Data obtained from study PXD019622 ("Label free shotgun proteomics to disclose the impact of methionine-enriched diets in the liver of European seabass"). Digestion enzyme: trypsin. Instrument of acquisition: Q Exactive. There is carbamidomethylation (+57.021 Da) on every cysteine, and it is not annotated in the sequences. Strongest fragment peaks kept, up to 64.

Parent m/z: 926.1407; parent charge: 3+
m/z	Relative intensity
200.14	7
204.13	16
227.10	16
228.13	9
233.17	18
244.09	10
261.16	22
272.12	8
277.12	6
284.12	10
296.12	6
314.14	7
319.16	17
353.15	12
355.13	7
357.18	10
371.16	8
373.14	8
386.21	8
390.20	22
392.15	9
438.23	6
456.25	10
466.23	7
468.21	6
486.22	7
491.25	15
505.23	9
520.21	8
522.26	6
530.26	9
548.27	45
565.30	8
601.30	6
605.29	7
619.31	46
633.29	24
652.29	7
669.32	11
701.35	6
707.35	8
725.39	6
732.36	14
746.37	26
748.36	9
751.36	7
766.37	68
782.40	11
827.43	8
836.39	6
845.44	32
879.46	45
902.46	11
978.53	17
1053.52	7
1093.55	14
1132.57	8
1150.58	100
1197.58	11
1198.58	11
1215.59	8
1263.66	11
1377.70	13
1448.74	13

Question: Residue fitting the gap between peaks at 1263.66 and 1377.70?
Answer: The spacing of 114.04 matches asparagine (N), whose residue mass is 114.04.

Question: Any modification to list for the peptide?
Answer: Nope.

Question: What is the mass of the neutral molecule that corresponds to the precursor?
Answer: First m/z − 1.00728, then × 3: 2775.400 Da.

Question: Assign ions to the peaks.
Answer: 200.14 -> internal-NI-CO | 204.13 -> y2 | 227.10 -> internal-PE | 228.13 -> internal-NI | 233.17 -> a2 | 244.09 -> internal-DQ | 261.16 -> b2 | 272.12 -> internal-GDV | 277.12 -> internal-FE | 284.12 -> internal-GPE | 296.12 -> internal-PES-H2O | 314.14 -> internal-PES | 319.16 -> y3 | 355.13 -> internal-EDQ-H2O | 357.18 -> internal-DQI | 371.16 -> internal-GPES | 373.14 -> internal-EDQ | 390.20 -> b3 | 392.15 -> internal-FED | 456.25 -> internal-DQIV | 486.22 -> internal-EDQI | 491.25 -> y5 | 505.23 -> b4 | 520.21 -> internal-FEDQ | 530.26 -> y6-H2O | 548.27 -> y6 | 601.30 -> y7-H2O | 605.29 -> a5 | 619.31 -> y7 | 633.29 -> b5 | 746.37 -> b6 | 748.36 -> y8-H2O | 766.37 -> y8 | 827.43 -> b7-H2O | 845.44 -> b7 | 879.46 -> y9 | 902.46 -> b8 | 978.53 -> y10 | 1093.55 -> y11 | 1132.57 -> y12-H2O | 1150.58 -> y12 | 1197.58 -> b11-H2O | 1198.58 -> b11-H2O+i | 1215.59 -> b11 | 1263.66 -> y13 | 1377.70 -> y14 | 1448.74 -> y15

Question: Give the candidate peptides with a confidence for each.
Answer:
1) LFEDQIVGPESIANIGDVLFAGTADGK [confident]

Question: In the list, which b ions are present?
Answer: b2, b3, b4, b5, b6, b7, b8 and b11.

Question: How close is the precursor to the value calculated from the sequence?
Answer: Error +1.3 ppm vs. calculated m/z 926.1395.